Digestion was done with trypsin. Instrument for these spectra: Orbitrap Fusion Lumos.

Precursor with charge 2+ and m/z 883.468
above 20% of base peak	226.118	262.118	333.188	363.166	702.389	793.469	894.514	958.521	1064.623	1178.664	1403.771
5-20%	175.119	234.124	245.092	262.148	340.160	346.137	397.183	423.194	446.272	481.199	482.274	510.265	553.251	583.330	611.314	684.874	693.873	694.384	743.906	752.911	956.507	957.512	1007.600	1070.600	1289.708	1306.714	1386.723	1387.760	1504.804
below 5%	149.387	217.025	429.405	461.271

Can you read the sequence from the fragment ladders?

The neutral mass calculated from the precursor m/z 883.468 and charge 2+ is 1764.921 Da.

y series | from C-terminus | start H2O + H+ (19.018):
y1 175.119: +156.101 = R
y2 262.148: +87.029 = S
y3 333.188: +71.040 = A
y4 446.272: +113.084 = L/I
y5 583.330: +137.058 = H
y7 793.469: +210.139 = a gap that could be L/I + P
y8 894.514: +101.045 = T
y9 1007.600: +113.086 = L/I
y10 1064.623: +57.023 = G
y11 1178.664: +114.041 = N
y12 1306.714: +128.050 = Q
y13 1403.771: +97.057 = P
MH+ - last y ion: 362.16 = unidentified residues

In the b series, reading runs from the N-terminus and begins at a proton (1.007):
b2 262.118: +261.111 = a gap that could be F + N
b3 363.166: +101.048 = T
b? 1504.804: +1141.638 = unidentified residues
Delta mass, final b ion to full peptide (MH+ minus water): 243.11 = a gap that could be D + K, or G + W, or R + S

Partial sequence: {261.111}TPQNGLT{210.139}HLASR. Leu and Ile weigh the same, so both are written L.

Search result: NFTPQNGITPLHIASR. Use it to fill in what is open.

The gap of 261.111 is NF, calculated 261.111.
The gap of 210.139 is PL, calculated 210.137.
Calculated mass 1764.927 Da; observed 1764.921 Da.

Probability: 0.99
Fragment annotation: 175.119 is y(1) | 226.118 is internal PQ | 234.124 is a(2) | 245.092 is b(2)-NH3 | 262.118 is b(2) | 262.148 is y(2) | 333.188 is y(3) | 340.160 is internal PQN | 346.137 is b(3)-NH3 | 363.166 is b(3) | 397.183 is internal PQNG | 446.272 is y(4) | 510.265 is internal PQNGI | 583.330 is y(5) | 611.314 is internal PQNGIT | 693.873 is y(13)-NH3^2+ | 702.389 is y(13)^2+ | 793.469 is y(7) | 894.514 is y(8) | 1007.600 is y(9) | 1064.623 is y(10) | 1178.664 is y(11) | 1289.708 is y(12)-NH3 | 1306.714 is y(12) | 1403.771 is y(13) | 1504.804 is b(14)